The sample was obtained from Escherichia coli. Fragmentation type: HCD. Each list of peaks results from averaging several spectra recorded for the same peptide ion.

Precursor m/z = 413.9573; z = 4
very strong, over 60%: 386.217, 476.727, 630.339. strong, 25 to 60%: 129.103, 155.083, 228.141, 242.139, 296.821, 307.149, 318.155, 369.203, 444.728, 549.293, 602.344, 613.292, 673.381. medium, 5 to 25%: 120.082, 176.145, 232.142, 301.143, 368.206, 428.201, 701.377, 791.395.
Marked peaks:
mz,ion
232.142,y2 +GR
369.203,y3 +H
613.292,y5 +PM[+15.9949]
307.149,y5^2
428.201,y8^2 +GAN
476.727,y9^2 +P
318.155,y9^3
386.217,b4
242.139,b5^2 +P
630.339,b6 +F
701.377,b7 +A
549.293,y5-CH4SO
791.395,y8-CH4SO
444.728,y9-CH4SO^2
368.206,b4-H2O
602.344,a6
673.381,a7
155.083,int PG
120.082,F immonium
Match: RAGTPFAPGANPM[+15.9949]HGR
Posterior probability: 0.99
Mods: oxidation on M13
Formula: C70H109N25O20S
Theoretical neutral mass: 1651.8001 Da
Backbone bonds with an ion: 8 of 15
Protein match: PFL-like enzyme TdcE (tdcE, P42632)
Residues: 629-644